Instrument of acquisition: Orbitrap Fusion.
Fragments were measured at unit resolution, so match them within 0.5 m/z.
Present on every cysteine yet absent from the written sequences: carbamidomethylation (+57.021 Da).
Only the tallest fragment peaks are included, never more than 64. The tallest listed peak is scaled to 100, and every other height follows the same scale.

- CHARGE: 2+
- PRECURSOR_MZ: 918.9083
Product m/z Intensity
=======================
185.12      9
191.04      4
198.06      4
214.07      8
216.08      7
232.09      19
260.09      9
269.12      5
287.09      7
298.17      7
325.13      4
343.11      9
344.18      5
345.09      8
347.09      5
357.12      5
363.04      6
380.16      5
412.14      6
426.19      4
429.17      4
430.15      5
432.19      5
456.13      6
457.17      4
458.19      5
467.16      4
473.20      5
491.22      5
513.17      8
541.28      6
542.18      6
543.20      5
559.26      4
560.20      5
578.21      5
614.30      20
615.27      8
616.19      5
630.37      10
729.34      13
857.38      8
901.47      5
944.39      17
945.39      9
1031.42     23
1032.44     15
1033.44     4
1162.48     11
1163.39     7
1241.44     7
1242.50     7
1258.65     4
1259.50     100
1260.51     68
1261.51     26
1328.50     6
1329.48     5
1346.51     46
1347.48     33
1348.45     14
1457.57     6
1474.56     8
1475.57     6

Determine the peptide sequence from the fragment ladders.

The precursor, m/z 918.9083 with charge state 2+, has neutral mass 1835.802 Da.

Start at 19.018 (water plus a proton) and follow the y series from the C-terminus:
y 185.12: +166.10 = an unresolved gap
y 298.17: +113.05 = L/I
y 426.19: +128.02 = K/Q
y 513.17: +86.98 = S
y 614.30: +101.13 = T
y 729.34: +115.04 = D
y 857.38: +128.04 = K/Q
y 944.39: +87.01 = S
y 1031.42: +87.03 = S
y 1162.48: +131.06 = M
y 1259.50: +97.02 = P
y 1346.51: +87.01 = S
y 1474.56: +128.05 = K/Q
How far from the last y ion to MH+? 362.25 = an unresolved gap

Reading the b ions from the N-terminus, with a proton (1.007) as the start:
b 232.09: +231.08 = maybe A + C(+57.02); order not shown
b 363.04: +130.95 = M
b 491.22: +128.18 = K/Q
b 578.21: +86.99 = S

These steps get as far as [231.08]M(K/Q)SPMSS(K/Q)DTS(K/Q)L[166.10], leaving the gaps open. L = Leu or Ile.

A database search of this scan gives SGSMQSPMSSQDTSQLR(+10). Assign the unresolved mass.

231.08: SGS, 231.086 by calculation
166.10: R(+10), 166.109 by calculation
The peptide's calculated mass is 1835.802 Da.

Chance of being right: 99%
Fragment assignments: {"185.12": "y_1", "214.07": "b_3-H2O", "232.09": "b_3", "298.17": "y_2", "345.09": "b_4-H2O", "363.04": "b_4", "426.19": "y_3", "473.20": "b_5-H2O", "491.22": "b_5", "513.17": "y_4", "560.20": "b_6-H2O", "578.21": "b_6", "614.30": "y_5", "615.27": "y_5 iso1", "630.37": "y_11²⁺", "729.34": "y_6", "857.38": "y_7", "944.39": "y_8", "945.39": "y_8 iso1", "1031.42": "y_9", "1032.44": "y_9 iso1", "1162.48": "y_10", "1163.39": "y_10 iso1", "1241.44": "y_11-H2O", "1259.50": "y_11", "1260.51": "y_11 iso1", "1328.50": "y_12-H2O", "1346.51": "y_12", "1347.48": "y_12 iso1", "1457.57": "y_13-NH3", "1474.56": "y_13", "1475.57": "y_13 iso1"}